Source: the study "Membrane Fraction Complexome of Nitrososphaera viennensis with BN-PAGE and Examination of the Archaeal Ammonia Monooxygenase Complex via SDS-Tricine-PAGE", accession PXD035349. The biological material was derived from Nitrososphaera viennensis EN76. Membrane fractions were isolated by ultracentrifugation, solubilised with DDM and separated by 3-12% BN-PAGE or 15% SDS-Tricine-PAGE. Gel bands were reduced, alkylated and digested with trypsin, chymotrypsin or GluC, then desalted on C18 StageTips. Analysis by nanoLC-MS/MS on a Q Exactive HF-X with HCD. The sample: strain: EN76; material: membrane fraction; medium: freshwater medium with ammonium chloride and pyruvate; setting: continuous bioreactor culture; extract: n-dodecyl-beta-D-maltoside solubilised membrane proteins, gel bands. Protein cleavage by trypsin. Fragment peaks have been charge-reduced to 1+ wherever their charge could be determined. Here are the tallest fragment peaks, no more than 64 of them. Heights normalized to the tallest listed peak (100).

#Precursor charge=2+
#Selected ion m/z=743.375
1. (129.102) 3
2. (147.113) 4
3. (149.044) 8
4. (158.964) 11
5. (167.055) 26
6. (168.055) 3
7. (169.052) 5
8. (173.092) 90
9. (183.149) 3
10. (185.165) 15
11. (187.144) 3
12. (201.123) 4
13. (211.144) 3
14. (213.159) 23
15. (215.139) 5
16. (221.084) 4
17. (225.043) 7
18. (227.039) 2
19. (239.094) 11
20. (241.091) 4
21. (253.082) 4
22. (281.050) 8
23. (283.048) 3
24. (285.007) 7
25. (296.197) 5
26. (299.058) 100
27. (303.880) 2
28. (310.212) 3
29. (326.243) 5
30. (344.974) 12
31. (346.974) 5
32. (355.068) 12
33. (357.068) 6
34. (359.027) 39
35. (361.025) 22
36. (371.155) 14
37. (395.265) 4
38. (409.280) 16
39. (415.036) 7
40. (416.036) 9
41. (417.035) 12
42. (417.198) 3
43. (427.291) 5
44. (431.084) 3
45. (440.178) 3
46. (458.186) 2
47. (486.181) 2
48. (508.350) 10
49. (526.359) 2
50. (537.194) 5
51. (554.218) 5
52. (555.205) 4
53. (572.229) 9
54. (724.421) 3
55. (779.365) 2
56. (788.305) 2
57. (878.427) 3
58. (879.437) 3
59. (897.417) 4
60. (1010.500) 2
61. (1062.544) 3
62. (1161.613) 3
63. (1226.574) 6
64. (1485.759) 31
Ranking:
- VILTVTDPSADSNPG [probable]
Theoretical neutral mass: 1484.7359 Da | Intensity explained: 31% | Protein's organism: Nitrososphaera viennensis | Order taken from the database: V1-I2, T6-N13, P14-G15
Labelled peaks:
m/z 173.09: y2
m/z 185.17: a2
m/z 213.16: b2
m/z 326.24: b3
m/z 371.16: DPSA internal
m/z 409.28: b4-H2O
m/z 417.20: TVTD internal
m/z 427.29: b4
m/z 458.19: PSADS internal
m/z 508.35: b5-H2O
m/z 526.36: b5
m/z 572.23: PSADSN internal
m/z 724.42: b7-H2O